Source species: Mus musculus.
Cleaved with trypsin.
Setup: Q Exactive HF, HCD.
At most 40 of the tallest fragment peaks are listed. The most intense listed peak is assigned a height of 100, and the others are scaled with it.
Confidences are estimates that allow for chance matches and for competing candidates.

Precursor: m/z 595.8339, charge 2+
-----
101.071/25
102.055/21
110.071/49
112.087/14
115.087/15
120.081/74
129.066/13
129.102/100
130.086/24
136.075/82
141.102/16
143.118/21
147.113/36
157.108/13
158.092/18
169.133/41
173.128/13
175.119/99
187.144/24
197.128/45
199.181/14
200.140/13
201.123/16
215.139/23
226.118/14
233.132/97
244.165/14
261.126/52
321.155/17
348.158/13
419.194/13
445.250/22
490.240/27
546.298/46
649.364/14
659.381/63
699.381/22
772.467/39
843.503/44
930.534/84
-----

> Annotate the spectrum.
ion	m/z
imm R-NH3	112.087
y1-H2O	157.108
y1-NH3	158.092
int(LS-CO)	173.128
y1	175.119
int(LT-CO)	187.144
b2-CH4SO	197.128
int(LS)	201.123
int(LT)	215.139
a2	233.132
b2	261.126
b3	348.158
b4	419.194
y4	445.250
y5	546.298
y6	659.381
y7	772.467
y8	843.503
y9	930.534

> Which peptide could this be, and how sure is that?
M(+15.99)LSAILTGVNR [high, 99%]